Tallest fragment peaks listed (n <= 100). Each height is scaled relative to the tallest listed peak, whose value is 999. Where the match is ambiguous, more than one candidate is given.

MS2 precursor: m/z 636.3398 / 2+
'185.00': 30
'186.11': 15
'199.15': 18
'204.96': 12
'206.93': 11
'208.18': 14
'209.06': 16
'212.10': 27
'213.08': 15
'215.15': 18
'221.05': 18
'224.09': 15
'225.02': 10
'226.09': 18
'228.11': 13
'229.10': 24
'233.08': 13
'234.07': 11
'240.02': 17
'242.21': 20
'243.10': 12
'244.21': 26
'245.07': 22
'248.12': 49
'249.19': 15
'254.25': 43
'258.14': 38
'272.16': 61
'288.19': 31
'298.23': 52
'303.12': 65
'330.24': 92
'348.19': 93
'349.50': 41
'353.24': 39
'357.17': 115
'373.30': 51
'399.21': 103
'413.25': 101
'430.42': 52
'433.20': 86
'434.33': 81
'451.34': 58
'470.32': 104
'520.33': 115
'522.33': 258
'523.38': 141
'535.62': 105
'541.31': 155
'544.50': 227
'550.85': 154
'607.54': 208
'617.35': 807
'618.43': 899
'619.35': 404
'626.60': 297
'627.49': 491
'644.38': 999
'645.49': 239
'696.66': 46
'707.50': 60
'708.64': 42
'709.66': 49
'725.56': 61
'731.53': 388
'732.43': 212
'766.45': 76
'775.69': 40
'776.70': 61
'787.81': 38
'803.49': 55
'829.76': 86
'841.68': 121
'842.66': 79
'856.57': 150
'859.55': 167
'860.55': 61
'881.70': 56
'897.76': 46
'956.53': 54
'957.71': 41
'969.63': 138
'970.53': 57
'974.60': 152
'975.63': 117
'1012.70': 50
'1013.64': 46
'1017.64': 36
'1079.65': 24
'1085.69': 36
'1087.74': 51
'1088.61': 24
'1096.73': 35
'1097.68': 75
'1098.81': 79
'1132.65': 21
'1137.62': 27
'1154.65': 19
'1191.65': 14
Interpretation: ALLDQSPPFQR
Confidence: 99%
Lower-ranked matches: none in contention
Mods: none
Mass error: -1.5 ppm
Explained intensity: 40%
Bond coverage: 8 of 10
Neutral mass: 1270.665 Da
Peak assignments:
- 298.23: b3
- 413.25: b4
- 430.42: y7++
- 535.62: y9-H2O++
- 541.31: b5
- 544.50: y9++
- 627.49: p-H2O++
- 644.38: y5
- 645.49: y5 isotope
- 707.50: b7-H2O
- 725.56: b7
- 731.53: y6
- 732.43: y6 isotope
- 859.55: y7
- 860.55: y7 isotope
- 956.53: y8-H2O
- 957.71: y8-H2O isotope
- 969.63: b9
- 970.53: b9 isotope
- 974.60: y8
- 975.63: y8 isotope
- 1079.65: b10-H2O
- 1087.74: y9
- 1088.61: y9 isotope
- 1097.68: b10

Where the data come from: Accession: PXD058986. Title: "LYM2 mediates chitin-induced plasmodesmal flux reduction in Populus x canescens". organism=Populus tremula x Populus alba. The sample: strain: INRA 717-1B4; material: leaf; extract: chitin bead affinity pull-down, SDS-PAGE gel slice in-gel tryptic digest. The protein sample was treated with trypsin for digestion. Recorded on LTQ Orbitrap Velos. Fragment tolerance: 0.5 m/z.